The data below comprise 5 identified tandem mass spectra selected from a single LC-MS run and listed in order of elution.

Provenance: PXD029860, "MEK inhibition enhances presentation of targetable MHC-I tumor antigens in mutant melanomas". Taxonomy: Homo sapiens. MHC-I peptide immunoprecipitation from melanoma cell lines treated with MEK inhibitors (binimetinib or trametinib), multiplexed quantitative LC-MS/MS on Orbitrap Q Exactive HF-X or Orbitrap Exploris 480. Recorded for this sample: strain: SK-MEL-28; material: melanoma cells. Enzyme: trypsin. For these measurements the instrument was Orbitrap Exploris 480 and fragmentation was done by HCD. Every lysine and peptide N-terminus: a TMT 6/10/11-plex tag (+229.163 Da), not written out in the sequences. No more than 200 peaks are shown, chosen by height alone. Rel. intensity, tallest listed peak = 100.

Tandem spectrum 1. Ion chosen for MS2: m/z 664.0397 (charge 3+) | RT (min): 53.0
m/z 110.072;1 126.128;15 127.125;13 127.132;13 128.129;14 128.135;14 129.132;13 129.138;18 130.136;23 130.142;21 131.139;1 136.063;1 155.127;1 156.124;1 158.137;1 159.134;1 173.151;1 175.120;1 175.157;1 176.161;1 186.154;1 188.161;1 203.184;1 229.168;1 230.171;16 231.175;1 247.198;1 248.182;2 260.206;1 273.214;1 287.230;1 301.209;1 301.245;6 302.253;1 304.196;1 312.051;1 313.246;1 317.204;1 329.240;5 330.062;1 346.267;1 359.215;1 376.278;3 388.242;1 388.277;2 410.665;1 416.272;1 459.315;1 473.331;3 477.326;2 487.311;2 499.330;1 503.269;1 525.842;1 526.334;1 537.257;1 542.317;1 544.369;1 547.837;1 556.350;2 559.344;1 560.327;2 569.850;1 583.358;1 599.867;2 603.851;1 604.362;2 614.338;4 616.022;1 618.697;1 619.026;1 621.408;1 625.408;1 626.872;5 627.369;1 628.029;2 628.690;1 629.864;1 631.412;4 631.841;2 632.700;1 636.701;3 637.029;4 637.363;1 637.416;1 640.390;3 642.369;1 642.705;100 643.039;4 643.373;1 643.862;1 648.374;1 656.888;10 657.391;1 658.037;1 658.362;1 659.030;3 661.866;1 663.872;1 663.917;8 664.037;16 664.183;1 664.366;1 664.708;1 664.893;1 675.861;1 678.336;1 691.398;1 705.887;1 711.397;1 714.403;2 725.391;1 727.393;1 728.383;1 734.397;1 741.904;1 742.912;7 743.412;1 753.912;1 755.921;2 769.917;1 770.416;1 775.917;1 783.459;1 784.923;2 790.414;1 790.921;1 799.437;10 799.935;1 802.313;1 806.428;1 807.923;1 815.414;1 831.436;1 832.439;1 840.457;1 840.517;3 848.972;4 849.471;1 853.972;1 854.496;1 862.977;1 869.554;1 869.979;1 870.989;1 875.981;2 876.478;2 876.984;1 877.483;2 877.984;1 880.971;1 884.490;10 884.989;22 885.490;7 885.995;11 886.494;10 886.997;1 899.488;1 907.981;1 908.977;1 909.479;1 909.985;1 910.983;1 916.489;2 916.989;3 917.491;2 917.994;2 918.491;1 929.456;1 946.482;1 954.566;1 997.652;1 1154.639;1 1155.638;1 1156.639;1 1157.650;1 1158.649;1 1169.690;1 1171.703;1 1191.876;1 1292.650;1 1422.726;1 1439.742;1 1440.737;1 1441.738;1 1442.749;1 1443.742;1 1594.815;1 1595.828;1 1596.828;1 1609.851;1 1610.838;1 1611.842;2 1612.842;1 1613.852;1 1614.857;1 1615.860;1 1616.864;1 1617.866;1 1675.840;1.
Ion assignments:
126.128,tag reporter
127.125,tag reporter
127.132,tag reporter
128.129,tag reporter
128.135,tag reporter
129.132,tag reporter
129.138,tag reporter
130.136,tag reporter
130.142,tag reporter
131.139,tag reporter
230.171,whole tag
231.175,whole tag isotope
301.245,a1
329.240,b1
376.278,y1
388.277,a2
416.272,b2
459.315,y2-H2O
477.326,y2
499.330,y4++
547.837,y5-NH3++
556.350,y5++
599.867,y6++
614.338,b4-CH4SO
640.390,y3
642.705,precursor-CH4SO+++
643.039,precursor-CH4SO+++ isotope
643.373,precursor-CH4SO+++ 2nd isotope
648.374,y7-NH3++
656.888,y7++
657.391,y7++ isotope
658.037,precursor-H2O+++
658.362,precursor-NH3+++
664.037,precursor+++
664.366,precursor+++ isotope
675.861,b8++
678.336,b4
705.887,y8-NH3++
714.403,y8++
728.383,b5-CH4SO
799.437,y10-CH4SO++
799.935,y10-CH4SO++ isotope
807.923,b10++
815.414,b6-CH4SO
831.436,y10++
929.456,b7-CH4SO
997.652,y4
Sequence: VSM(+15.99)DNSNKYTK - very likely
Formula: C77[13C]12H147N18[15N]3O27S
Bonds covered: 10 of 10
Cleavage: one end was not made by the enzyme
Order not shown by the fragments: none

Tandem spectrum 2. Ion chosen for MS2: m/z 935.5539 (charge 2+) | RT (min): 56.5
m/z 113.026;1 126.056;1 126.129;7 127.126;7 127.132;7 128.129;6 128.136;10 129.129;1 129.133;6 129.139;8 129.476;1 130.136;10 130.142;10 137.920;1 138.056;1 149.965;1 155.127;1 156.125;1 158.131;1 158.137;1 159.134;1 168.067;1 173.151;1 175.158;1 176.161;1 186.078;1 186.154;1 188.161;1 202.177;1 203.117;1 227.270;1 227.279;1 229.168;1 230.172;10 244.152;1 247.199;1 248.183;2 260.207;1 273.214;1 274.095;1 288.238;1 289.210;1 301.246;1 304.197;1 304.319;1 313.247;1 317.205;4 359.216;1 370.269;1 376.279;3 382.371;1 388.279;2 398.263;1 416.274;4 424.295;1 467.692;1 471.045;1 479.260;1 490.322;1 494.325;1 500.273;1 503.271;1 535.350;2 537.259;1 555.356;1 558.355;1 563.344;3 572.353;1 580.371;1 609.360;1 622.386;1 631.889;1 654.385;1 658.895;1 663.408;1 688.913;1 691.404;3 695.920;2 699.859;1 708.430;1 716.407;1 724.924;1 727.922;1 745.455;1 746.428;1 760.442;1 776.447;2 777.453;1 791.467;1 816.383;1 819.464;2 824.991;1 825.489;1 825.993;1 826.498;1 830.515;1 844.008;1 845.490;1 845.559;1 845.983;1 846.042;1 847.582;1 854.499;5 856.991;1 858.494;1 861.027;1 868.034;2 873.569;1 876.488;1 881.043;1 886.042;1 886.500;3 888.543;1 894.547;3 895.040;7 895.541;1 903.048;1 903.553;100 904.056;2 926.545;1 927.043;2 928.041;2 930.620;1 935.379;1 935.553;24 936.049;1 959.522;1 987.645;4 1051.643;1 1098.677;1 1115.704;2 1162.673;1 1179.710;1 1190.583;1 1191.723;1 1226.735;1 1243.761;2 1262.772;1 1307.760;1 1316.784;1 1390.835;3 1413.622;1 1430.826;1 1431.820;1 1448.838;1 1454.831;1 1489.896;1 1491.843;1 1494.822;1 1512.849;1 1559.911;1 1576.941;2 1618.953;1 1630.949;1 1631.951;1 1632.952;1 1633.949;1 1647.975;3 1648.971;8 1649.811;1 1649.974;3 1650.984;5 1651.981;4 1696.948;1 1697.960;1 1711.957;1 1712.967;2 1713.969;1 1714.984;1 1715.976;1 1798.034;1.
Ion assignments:
126.129,tag reporter
127.126,tag reporter
127.132,tag reporter
128.129,tag reporter
128.136,tag reporter
129.129,tag reporter
129.133,tag reporter
129.139,tag reporter
130.136,tag reporter
130.142,tag reporter
230.172,whole tag
289.210,a1
317.205,b1
376.279,y1
388.279,a2
398.263,b2-H2O
416.274,b2
490.322,y2
535.350,a3
563.344,b3
622.386,y7-CH4SO++
654.385,y7++
663.408,a4
691.404,b4
695.920,y8-CH4SO++
727.922,y8++
791.467,a5
819.464,b5
847.582,y3
876.488,b6
903.553,precursor-CH4SO++
904.056,precursor-CH4SO++ isotope
926.545,precursor-H2O++
927.043,precursor-NH3++
930.620,y4-CH4SO
935.553,precursor++
936.049,precursor++ isotope
959.522,b7-CH4SO
987.645,y5-CH4SO
1051.643,y5
1115.704,y6-CH4SO
1162.673,y6-NH3
1179.710,y6
1243.761,y7-CH4SO
1307.760,y7
1316.784,b8-CH4SO
1390.835,y8-CH4SO
1430.826,b9-CH4SO
1431.820,b9-CH4SO isotope
1454.831,y8
1489.896,y9-CH4SO
1494.822,b9
Sequence: SVFQQGM(+15.99)KNK - very likely
Formula: C74[13C]12H143N18[15N]3O22S
Bonds covered: 9 of 9
Cleavage: one end was not made by the enzyme
Order not shown by the fragments: none

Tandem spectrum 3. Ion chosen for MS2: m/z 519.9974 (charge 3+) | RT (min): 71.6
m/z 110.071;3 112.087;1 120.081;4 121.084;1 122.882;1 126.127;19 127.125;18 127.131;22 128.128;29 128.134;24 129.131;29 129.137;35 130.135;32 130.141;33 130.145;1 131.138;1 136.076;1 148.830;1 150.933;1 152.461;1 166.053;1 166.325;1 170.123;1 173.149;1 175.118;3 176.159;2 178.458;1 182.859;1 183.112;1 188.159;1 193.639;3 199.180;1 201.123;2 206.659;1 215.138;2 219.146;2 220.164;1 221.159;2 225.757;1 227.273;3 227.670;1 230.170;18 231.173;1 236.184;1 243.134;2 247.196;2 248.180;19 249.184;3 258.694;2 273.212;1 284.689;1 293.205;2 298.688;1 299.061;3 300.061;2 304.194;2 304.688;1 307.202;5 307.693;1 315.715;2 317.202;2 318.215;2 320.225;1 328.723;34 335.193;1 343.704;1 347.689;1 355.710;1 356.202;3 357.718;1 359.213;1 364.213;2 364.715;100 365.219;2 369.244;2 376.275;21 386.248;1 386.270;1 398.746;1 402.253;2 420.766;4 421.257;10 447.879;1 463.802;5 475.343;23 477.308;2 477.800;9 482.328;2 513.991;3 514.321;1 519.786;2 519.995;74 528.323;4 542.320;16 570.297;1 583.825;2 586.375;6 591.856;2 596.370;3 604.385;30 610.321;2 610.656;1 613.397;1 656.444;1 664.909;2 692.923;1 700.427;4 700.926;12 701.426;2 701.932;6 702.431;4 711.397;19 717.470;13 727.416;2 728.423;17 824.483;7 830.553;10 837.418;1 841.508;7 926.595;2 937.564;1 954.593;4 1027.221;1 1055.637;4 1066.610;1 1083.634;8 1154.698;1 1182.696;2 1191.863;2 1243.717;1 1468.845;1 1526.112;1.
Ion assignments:
112.087,imm(R-NH3)
126.127,tag reporter
127.125,tag reporter
127.131,tag reporter
128.128,tag reporter
128.134,tag reporter
129.131,tag reporter
129.137,tag reporter
130.135,tag reporter
130.141,tag reporter
130.145,tag reporter
131.138,tag reporter
193.639,b1++
215.138,internal IE-CO
230.170,whole tag
231.173,whole tag isotope
243.134,internal IE
298.688,b3-NH3++
307.202,b3++
355.710,b4-H2O++
356.202,b4-NH3++
364.715,b4++
365.219,b4++ isotope
376.275,y1
386.270,b1
421.257,b5++
475.343,y2
477.800,b6++
482.328,b2-NH3
513.991,precursor-H2O+++
514.321,precursor-H2O+++ isotope
519.995,precursor+++
542.320,b7++
586.375,y3-H2O
591.856,b8++
596.370,b3-NH3
604.385,y3
613.397,b3
700.427,a4
701.426,a4 isotope
711.397,b4-NH3
717.470,y4
728.423,b4
824.483,b5-NH3
830.553,y5
841.508,b5
926.595,a6
937.564,b6-NH3
954.593,b6
1055.637,a7
1066.610,b7-NH3
1083.634,b7
1154.698,y8-H2O
1182.696,b8
Sequence: RINDIIEVK - near certain
Formula: C64[13C]8H126N16[15N]2O19
Bonds covered: 7 of 8
Cleavage: one end was not made by the enzyme
Order not shown by the fragments: I2-N3

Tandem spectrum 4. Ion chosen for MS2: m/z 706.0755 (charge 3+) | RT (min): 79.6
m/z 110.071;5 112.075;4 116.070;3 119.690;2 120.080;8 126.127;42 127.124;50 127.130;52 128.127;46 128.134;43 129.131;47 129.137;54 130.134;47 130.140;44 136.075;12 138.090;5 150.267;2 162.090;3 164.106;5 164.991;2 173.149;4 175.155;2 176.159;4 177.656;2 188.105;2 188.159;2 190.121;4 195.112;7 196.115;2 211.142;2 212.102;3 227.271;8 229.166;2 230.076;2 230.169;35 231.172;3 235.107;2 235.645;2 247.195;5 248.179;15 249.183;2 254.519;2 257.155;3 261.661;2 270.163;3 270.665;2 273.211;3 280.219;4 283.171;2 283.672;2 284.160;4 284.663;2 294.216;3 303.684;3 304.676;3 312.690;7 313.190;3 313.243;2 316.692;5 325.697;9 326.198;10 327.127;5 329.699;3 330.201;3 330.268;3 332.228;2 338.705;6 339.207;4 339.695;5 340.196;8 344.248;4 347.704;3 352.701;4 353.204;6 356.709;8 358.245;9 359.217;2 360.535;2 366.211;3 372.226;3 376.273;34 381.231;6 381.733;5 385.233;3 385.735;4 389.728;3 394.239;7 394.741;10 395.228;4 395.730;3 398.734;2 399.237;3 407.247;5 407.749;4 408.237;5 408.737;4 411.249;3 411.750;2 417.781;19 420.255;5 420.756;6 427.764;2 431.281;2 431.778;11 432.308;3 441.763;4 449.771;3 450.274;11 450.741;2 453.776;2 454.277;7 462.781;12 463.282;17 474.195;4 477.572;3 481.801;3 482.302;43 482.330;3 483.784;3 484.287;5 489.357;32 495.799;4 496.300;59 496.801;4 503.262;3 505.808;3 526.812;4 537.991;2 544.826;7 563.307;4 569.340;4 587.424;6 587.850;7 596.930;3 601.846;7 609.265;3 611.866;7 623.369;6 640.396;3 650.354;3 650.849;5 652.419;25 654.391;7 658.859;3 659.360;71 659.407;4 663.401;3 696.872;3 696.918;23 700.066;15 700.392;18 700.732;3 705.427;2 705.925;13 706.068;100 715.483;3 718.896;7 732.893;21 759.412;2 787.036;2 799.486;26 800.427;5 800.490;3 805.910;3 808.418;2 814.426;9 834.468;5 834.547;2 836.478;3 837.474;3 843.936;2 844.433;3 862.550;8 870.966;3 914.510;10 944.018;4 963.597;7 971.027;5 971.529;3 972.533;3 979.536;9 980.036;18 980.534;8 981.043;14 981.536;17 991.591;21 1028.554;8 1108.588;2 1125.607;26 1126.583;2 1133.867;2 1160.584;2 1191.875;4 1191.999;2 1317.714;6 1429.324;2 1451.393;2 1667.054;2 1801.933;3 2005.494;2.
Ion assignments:
120.080,imm(F)
126.127,tag reporter
127.124,tag reporter
127.130,tag reporter
128.127,tag reporter
128.134,tag reporter
129.131,tag reporter
129.137,tag reporter
130.134,tag reporter
130.140,tag reporter
136.075,imm(Y)
212.102,internal PN
230.076,internal ND
230.169,whole tag
231.172,whole tag isotope
294.216,b1++
327.127,internal PND
358.245,b2++
376.273,y1
431.778,b3++
474.195,internal PNDF
489.357,y2
496.300,b4++
496.801,b4++ isotope
544.826,b5++
563.307,y7++
587.424,b1
601.846,b6++
650.354,b7-H2O++
650.849,b7-NH3++
652.419,y3
659.360,b7++
700.066,precursor-H2O+++
706.068,precursor+++
715.483,b2
732.893,b8++
799.486,y4
800.490,y4 isotope
805.910,b9-NH3++
814.426,b9++
834.547,a3
862.550,b3
870.966,b10++
914.510,y5
963.597,a4
991.591,b4
1028.554,y6
1108.588,y7-NH3
1125.607,y7
1317.714,b7
Sequence: KQFEPNDFYLK - near certain
Formula: C92[13C]12H157N18[15N]3O25
Bonds covered: 10 of 10
Cleavage: one end was not made by the enzyme
Order not shown by the fragments: none

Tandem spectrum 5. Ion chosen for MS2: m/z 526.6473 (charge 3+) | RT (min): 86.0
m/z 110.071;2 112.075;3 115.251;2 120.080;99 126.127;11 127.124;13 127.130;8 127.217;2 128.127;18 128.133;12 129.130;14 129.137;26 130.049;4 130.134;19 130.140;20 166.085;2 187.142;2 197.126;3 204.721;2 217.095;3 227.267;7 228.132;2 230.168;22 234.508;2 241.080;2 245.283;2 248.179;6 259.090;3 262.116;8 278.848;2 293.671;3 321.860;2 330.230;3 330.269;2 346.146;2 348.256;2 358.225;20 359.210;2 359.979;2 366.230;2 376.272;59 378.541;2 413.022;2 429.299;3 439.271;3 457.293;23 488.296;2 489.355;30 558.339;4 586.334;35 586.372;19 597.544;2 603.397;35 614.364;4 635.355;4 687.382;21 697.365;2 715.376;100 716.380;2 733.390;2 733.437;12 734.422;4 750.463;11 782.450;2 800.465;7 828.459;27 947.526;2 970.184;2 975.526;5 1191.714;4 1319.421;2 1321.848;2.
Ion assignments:
120.080,imm(F)
126.127,tag reporter
127.124,tag reporter
127.130,tag reporter
128.127,tag reporter
128.133,tag reporter
129.130,tag reporter
129.137,tag reporter
130.134,tag reporter
130.140,tag reporter
228.132,internal NL
230.168,whole tag
241.080,internal EE-H2O
259.090,internal EE
262.116,internal FN
330.230,a1
358.225,b1
376.272,y1
429.299,a2
457.293,b2
489.355,y2
558.339,a3
586.334,b3
586.372,y3-NH3
603.397,y3
687.382,a4
697.365,b4-H2O
715.376,b4
716.380,b4 isotope
733.437,y4-NH3
750.463,y4
800.465,a5
828.459,b5
947.526,a6
975.526,b6
Sequence: QVEEIFNLK - near certain
Formula: C67[13C]8H122N14[15N]2O20
Bonds covered: 8 of 8
Order not shown by the fragments: none